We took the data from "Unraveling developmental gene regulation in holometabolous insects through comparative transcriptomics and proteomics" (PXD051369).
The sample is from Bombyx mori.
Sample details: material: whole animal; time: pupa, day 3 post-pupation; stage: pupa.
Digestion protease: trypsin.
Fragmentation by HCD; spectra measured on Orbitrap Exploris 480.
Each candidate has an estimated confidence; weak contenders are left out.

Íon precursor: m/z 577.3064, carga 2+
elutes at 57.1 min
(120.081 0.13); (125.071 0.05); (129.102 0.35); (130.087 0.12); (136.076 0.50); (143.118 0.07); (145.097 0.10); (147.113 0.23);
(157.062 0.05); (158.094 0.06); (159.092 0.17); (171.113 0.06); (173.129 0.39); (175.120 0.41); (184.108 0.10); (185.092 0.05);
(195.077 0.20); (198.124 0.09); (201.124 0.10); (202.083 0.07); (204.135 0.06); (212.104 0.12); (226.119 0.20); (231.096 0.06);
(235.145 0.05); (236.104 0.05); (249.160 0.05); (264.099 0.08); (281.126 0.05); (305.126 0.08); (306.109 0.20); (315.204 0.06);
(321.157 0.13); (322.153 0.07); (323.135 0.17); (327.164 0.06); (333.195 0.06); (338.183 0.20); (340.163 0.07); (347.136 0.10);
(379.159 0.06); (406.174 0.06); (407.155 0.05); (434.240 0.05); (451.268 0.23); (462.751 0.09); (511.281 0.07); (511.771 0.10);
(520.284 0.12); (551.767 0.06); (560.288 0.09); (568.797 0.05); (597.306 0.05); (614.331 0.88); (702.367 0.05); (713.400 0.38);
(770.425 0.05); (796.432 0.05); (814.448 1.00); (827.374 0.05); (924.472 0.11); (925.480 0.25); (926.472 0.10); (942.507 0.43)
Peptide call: NPQTVYLYR - confident
Modified residues: none
Molecular formula: C53H80N14O15
Theoretical neutral mass: 1152.5928 Da
Precursor error: +4.8 ppm
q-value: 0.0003
Measured neutral mass: 1152.598 Da
Peak annotations: 814.448 [y6], 614.331 [y4], 136.076 [imm. Y], 942.507 [y7], 175.120 [y1], 173.129 [internal TV-28], 713.400 [y5], 925.480 [y7-17], 451.268 [y3], 195.077 [b2-17], 226.119 [internal PQ], 338.183 [y2], 323.135 [b3-17], 321.157 [y2-17], 212.104 [b2], 520.284 [y8(2+)], 184.108 [a2], 511.771 [y8-17(2+)], 201.124 [internal TV], 462.751 [y7-18(2+)], 198.124 [internal PQ-28], 340.163 [b3], 511.281 [y8-18(2+)], 322.153 [b3-18], 158.094 [y1-17], 327.164 [internal PQT], 434.240 [y3-17], 597.306 [y4-17], 796.432 [y6-18], 568.797 [p-17(2+)]